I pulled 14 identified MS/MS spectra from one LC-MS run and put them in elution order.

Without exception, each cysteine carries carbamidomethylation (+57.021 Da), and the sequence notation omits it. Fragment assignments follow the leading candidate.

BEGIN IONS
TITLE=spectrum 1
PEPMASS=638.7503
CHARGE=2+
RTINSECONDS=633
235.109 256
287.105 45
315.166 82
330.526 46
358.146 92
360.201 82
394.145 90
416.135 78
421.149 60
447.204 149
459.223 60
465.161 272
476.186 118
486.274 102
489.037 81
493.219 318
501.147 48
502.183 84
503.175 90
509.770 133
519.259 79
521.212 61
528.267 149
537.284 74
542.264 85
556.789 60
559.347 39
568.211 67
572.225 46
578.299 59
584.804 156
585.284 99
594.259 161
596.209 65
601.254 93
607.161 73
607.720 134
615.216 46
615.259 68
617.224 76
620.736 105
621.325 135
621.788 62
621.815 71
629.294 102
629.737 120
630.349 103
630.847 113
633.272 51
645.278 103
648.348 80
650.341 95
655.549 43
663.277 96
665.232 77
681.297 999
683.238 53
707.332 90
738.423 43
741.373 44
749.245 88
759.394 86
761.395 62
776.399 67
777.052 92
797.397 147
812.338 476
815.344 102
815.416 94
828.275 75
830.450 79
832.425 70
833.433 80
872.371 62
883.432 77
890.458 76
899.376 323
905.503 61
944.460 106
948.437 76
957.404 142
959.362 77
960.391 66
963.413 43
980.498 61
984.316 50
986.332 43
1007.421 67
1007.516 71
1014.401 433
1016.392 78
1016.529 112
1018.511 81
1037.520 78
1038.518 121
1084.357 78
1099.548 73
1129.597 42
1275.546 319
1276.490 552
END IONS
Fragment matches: 235.109 -> a2, 465.161 -> b4, 476.186 -> y4-NH3, 493.219 -> y4, 568.211 -> a5, 594.259 -> y5, 596.209 -> b5, 629.737 -> p-H2O++, 663.277 -> y6-H2O, 665.232 -> b6-H2O, 681.297 -> y6, 683.238 -> b6, 812.338 -> y7, 899.376 -> y8, 1014.401 -> y9, 1084.357 -> b10-H2O, 1276.490 -> p
Assignment: FDDSMSTGCTR - almost certain, 99%
Calculated mass: 1275.4860 Da | Neutral mass: 1275.486 Da

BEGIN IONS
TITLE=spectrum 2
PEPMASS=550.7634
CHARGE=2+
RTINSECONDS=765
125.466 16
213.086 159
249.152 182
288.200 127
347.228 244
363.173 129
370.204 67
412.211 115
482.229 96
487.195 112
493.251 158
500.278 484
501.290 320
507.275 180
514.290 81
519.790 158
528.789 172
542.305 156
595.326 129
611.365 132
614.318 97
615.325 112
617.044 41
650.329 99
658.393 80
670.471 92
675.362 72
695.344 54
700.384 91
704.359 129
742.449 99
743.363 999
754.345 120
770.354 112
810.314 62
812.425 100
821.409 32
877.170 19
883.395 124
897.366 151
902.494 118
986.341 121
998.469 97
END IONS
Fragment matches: 288.200 -> y2, 363.173 -> y6-H2O++, 487.195 -> b4, 493.251 -> y8++, 500.278 -> y4, 614.318 -> y5, 743.363 -> y6
Assignment: DLEENPDLR - almost certain, 99%
Calculated mass: 1099.5146 Da | Neutral mass: 1099.512 Da

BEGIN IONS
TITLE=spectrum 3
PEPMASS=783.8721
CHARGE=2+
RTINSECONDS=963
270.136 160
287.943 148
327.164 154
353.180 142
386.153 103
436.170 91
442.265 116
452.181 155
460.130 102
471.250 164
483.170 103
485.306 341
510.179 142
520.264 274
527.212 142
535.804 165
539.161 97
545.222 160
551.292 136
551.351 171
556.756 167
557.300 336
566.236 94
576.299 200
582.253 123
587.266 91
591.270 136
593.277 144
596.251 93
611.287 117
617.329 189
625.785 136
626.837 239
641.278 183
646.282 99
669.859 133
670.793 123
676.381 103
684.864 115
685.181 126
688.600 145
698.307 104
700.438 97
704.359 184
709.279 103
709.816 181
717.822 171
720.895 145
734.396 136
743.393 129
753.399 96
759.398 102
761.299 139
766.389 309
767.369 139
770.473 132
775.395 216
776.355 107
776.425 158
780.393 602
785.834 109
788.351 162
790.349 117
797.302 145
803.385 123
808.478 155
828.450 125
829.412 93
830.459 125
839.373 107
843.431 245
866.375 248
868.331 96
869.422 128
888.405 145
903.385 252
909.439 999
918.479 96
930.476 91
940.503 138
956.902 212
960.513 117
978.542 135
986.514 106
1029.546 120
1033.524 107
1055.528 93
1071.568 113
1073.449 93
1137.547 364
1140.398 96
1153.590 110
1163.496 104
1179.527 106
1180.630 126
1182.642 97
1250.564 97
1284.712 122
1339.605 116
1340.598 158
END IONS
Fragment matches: 527.212 -> b5-H2O, 545.222 -> b5, 551.292 -> y5, 641.278 -> b6-NH3, 780.393 -> y7, 888.405 -> b8, 909.439 -> y8, 1137.547 -> y10, 1179.527 -> b10, 1250.564 -> b11, 1339.605 -> y12, 1340.598 -> y12 isotope
Assignment: LNSDDLETQYAAAR - almost certain, 99%
Calculated mass: 1565.7322 Da | Neutral mass: 1565.730 Da

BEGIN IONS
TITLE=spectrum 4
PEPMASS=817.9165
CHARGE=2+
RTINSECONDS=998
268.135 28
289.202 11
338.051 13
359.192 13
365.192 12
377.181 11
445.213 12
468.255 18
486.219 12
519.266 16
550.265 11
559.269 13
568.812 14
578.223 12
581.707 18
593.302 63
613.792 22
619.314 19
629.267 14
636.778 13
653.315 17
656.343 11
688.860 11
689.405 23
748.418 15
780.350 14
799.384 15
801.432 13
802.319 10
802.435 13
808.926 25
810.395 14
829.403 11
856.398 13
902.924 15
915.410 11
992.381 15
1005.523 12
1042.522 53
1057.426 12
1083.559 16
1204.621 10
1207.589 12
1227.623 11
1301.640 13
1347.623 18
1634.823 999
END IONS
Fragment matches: 365.192 -> b3, 593.302 -> b5, 1042.522 -> y10, 1347.623 -> b13, 1634.823 -> p
Assignment: (pyro)-QRPIDGPSGVNQDLR - highly likely, 90%
Calculated mass: 1633.8172 Da | Neutral mass: 1633.818 Da

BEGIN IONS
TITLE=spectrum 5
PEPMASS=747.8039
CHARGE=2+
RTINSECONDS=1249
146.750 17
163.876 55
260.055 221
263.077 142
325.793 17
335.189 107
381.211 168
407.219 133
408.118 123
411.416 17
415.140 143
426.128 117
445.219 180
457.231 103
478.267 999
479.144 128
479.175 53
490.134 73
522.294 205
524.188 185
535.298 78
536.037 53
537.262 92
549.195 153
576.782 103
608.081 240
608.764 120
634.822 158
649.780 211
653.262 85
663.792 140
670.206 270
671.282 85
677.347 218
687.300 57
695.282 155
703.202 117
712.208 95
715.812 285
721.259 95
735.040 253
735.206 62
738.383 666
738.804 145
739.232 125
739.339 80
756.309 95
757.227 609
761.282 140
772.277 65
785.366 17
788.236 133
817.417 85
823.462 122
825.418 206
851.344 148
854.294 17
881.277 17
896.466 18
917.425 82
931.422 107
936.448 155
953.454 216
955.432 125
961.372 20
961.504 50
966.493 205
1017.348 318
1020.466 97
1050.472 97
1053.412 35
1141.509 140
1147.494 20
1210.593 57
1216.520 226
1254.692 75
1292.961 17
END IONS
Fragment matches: 381.211 -> y3, 478.267 -> y4, 479.144 -> internal DM(ox)ES, 608.764 -> y10++, 670.206 -> b5, 715.812 -> p-CH4SO++, 738.383 -> y6, 738.804 -> p-H2O++, 739.232 -> b6-H2O, 757.227 -> b6, 825.418 -> y7, 854.294 -> b7, 936.448 -> y8-H2O, 1017.348 -> b8, 1216.520 -> y10
Assignment: DYDM(ox)ESPYPFSK - almost certain, 99%
Calculated mass: 1493.6021 Da | Neutral mass: 1493.593 Da

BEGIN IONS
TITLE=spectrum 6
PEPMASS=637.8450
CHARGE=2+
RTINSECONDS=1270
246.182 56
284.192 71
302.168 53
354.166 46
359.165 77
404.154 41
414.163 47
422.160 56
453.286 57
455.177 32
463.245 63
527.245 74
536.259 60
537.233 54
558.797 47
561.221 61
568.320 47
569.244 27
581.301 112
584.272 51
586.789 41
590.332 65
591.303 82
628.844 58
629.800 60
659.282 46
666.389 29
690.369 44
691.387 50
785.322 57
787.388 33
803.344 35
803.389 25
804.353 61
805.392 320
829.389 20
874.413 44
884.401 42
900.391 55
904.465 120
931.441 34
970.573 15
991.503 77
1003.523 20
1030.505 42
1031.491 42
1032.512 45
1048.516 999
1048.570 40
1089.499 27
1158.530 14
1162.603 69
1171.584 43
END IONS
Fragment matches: 246.182 -> y2, 284.192 -> b3, 581.301 -> y11++, 591.303 -> y5, 628.844 -> p-H2O++, 666.389 -> b7-H2O, 690.369 -> y6, 787.388 -> y7-H2O, 805.392 -> y7, 904.465 -> y8, 991.503 -> y9, 1030.505 -> y10-H2O, 1031.491 -> y10-NH3, 1048.516 -> y10
Assignment: LIGSVDVEESVK - almost certain, 99%
Calculated mass: 1273.6765 Da | Neutral mass: 1273.675 Da

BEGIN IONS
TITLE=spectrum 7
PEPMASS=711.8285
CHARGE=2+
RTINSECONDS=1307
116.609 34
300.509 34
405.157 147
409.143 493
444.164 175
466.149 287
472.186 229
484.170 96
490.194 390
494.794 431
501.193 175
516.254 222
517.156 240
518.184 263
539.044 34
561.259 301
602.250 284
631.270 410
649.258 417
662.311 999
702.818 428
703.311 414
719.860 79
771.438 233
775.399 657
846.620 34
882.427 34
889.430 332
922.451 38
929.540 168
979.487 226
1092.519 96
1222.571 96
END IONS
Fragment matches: 444.164 -> b4, 484.170 -> b5-NH3, 501.193 -> b5, 561.259 -> y4, 662.311 -> y5, 702.818 -> p-H2O++, 703.311 -> p-NH3++, 775.399 -> y6, 922.451 -> y7, 979.487 -> y8, 1222.571 -> y10
Assignment: (ac)-ASNEGFLTEEQR - almost certain, 99%
Calculated mass: 1421.6423 Da | Neutral mass: 1421.642 Da

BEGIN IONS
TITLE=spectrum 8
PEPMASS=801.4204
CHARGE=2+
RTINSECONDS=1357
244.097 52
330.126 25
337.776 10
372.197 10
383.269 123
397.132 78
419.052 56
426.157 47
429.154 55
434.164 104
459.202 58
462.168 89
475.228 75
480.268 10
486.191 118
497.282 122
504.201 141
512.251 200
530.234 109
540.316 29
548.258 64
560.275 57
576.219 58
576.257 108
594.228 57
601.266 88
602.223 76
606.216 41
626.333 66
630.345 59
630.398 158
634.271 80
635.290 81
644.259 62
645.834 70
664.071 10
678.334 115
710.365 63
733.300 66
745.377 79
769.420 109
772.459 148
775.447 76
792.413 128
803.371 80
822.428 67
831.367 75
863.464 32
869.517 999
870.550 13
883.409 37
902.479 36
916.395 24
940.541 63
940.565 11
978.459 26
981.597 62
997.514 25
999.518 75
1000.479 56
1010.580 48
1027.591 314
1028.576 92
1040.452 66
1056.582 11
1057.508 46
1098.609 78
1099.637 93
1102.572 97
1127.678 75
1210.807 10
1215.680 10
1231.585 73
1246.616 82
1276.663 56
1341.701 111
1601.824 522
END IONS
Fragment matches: 630.398 -> y6, 644.259 -> b7-H2O, 769.420 -> p-CH4SO++, 772.459 -> y8, 792.413 -> p-H2O++, 869.517 -> y9, 883.409 -> b10-H2O, 940.565 -> y10, 1010.580 -> y11-NH3, 1027.591 -> y11, 1098.609 -> y12, 1341.701 -> y15, 1601.824 -> p
Assignment: LM(ox)GGEASAPAAATAVLR - highly likely, 90%
Calculated mass: 1600.8243 Da | Neutral mass: 1600.826 Da

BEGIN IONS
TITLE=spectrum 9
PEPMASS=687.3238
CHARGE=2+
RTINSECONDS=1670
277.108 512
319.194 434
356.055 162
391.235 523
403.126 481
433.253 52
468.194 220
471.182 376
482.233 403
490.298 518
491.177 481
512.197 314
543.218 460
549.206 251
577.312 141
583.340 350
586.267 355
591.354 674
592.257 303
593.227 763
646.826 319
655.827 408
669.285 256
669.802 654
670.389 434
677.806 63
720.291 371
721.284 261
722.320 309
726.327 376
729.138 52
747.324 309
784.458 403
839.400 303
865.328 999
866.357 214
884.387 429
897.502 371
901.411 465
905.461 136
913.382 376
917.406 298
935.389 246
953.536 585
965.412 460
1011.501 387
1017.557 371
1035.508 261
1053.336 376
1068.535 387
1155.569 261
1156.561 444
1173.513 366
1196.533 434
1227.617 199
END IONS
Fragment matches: 391.235 -> y3, 490.298 -> y4, 549.206 -> b6, 591.354 -> y5, 965.412 -> b10-H2O, 1011.501 -> y9, 1068.535 -> y10, 1155.569 -> y11
Assignment: M(ox)ASGDASFTVPFK - almost certain, 99%
Calculated mass: 1372.6333 Da | Neutral mass: 1372.633 Da

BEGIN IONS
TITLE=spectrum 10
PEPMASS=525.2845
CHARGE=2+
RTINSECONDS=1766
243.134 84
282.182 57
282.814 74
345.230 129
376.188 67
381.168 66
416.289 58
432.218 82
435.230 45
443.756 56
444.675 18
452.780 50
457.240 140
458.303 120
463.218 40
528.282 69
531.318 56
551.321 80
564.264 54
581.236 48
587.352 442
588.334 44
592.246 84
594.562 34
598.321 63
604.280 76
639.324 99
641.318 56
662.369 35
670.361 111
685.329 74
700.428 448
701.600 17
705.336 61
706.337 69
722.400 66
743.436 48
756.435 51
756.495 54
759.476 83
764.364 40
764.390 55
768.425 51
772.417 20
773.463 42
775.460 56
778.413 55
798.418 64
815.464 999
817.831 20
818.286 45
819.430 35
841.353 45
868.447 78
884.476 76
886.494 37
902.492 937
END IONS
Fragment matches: 243.134 -> internal LE, 345.230 -> y3, 458.303 -> y4, 463.218 -> b4, 587.352 -> y5, 700.428 -> y6, 705.336 -> b6, 815.464 -> y7, 884.476 -> y8-H2O, 902.492 -> y8
Assignment: FSDLELIGR - almost certain, 99%
Calculated mass: 1048.5553 Da | Neutral mass: 1048.554 Da

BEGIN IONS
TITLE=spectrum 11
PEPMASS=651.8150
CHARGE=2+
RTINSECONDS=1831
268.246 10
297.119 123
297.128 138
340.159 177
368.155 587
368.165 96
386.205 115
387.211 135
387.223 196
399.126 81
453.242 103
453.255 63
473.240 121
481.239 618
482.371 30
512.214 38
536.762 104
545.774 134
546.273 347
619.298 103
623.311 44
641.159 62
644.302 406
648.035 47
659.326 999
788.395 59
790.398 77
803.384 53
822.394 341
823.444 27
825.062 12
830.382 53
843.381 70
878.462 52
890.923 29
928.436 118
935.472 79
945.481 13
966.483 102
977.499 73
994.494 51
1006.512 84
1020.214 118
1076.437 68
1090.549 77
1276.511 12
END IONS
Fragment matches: 297.119 -> b3, 340.159 -> a4, 368.155 -> b4, 453.242 -> a5, 481.239 -> b5, 644.302 -> b6, 659.326 -> y6, 822.394 -> y7, 830.382 -> b7, 935.472 -> y8, 1006.512 -> y9
Assignment: (pyro)-QANALYWSPGGR - highly likely, 90%
Calculated mass: 1301.6153 Da | Neutral mass: 1301.615 Da

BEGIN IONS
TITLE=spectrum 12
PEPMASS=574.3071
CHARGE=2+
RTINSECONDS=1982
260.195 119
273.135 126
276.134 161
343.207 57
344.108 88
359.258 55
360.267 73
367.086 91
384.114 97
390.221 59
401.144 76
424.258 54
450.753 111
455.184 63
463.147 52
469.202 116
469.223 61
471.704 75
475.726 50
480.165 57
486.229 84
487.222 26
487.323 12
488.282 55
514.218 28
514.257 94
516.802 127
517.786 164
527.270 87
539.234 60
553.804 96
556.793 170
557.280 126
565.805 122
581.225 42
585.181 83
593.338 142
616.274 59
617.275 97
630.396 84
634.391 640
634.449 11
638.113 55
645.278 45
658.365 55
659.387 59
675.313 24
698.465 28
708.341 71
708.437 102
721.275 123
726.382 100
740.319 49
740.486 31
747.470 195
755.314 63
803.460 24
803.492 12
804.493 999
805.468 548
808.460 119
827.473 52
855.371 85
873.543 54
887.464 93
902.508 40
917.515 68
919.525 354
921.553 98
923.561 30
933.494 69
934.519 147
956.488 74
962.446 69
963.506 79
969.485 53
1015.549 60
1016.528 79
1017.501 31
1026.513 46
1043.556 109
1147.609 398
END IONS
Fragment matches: 260.195 -> y2, 384.114 -> b4-NH3, 401.144 -> b4, 486.229 -> a5, 487.323 -> y4, 488.282 -> internal LFQV, 514.218 -> b5, 565.805 -> p-NH3++, 634.391 -> y5, 747.470 -> y6, 804.493 -> y7, 902.508 -> y8-NH3, 919.525 -> y8, 1015.549 -> y9-H2O, 1016.528 -> y9-NH3, 1147.609 -> p
Assignment: NNDGLFQVLK - almost certain, 99%
Calculated mass: 1146.6033 Da | Neutral mass: 1146.600 Da

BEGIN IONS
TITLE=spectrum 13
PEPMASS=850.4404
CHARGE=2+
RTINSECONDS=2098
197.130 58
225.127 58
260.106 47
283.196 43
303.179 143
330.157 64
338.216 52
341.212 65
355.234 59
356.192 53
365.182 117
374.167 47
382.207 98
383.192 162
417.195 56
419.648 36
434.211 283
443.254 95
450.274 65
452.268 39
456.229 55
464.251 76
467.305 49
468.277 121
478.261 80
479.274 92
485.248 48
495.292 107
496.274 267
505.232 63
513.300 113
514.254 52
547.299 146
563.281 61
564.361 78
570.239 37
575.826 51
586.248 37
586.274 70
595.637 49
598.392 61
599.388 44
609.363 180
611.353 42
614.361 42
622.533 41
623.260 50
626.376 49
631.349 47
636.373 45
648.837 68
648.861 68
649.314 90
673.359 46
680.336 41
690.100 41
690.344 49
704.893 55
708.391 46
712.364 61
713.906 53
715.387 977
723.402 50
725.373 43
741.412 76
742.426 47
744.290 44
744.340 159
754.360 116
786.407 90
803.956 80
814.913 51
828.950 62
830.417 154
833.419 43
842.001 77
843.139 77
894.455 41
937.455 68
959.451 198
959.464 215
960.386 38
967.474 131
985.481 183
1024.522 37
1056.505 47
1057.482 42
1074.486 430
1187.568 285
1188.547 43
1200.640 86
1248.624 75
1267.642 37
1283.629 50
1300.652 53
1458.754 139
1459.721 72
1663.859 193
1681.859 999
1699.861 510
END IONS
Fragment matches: 225.127 -> b2-NH3, 260.106 -> internal MQ, 303.179 -> y2, 382.207 -> b4-H2O, 383.192 -> b4-NH3, 417.195 -> y3-NH3, 434.211 -> y3, 495.292 -> b5-H2O, 496.274 -> b5-NH3, 513.300 -> b5, 547.299 -> y4, 598.392 -> a6, 609.363 -> b6-NH3, 626.376 -> b6, 715.387 -> y6, 723.402 -> b7-H2O, 741.412 -> b7, 786.407 -> y14++, 830.417 -> y7, 959.464 -> y8, 967.474 -> b9-H2O, 985.481 -> b9, 1074.486 -> y9, 1187.568 -> y10, 1248.624 -> b12-H2O, 1283.629 -> y11-NH3, 1300.652 -> y11, 1699.861 -> p
Assignment: QLGTLLDEDPAIMQR - almost certain, 99%
Calculated mass: 1698.8611 Da | Neutral mass: 1698.866 Da

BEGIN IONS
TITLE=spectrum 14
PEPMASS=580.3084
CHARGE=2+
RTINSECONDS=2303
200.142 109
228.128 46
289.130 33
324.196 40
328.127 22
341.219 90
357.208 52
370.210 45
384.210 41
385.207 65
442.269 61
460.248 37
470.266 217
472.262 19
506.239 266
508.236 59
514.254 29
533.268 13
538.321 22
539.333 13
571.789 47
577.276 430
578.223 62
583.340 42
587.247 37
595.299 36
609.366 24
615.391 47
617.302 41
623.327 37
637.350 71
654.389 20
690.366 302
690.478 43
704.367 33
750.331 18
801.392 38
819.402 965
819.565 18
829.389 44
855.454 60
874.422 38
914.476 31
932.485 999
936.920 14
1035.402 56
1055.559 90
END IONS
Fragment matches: 200.142 -> a2, 289.130 -> y2-NH3, 324.196 -> b3-NH3, 341.219 -> b3, 385.207 -> internal ELAA, 442.269 -> a4, 470.266 -> b4, 506.239 -> y4, 571.789 -> p-NH3++, 577.276 -> y5, 583.340 -> b5, 637.350 -> b6-NH3, 654.389 -> b6, 690.366 -> y6, 801.392 -> y7-H2O, 819.402 -> y7, 914.476 -> y8-H2O, 932.485 -> y8
Assignment: NILELAAEMR - almost certain, 99%
Calculated mass: 1158.6067 Da | Neutral mass: 1158.602 Da

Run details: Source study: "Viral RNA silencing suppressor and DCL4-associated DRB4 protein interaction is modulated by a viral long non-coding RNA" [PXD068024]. Species of origin: Nicotiana benthamiana. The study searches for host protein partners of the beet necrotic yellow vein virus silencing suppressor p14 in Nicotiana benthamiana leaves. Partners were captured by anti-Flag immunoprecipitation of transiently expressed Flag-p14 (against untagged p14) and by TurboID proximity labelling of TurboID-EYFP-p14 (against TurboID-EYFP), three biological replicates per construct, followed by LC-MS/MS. Sample details: material: leaf; treatment: TurboID-EYFP-p14 (bait); extract: streptavidin enrichment of biotinylated proteins; dose: 200 µM biotin; time: 40 h post-infiltration plus 6 h biotin; method: timsTOF Pro 2, DDA. Proteolysis was carried out with trypsin.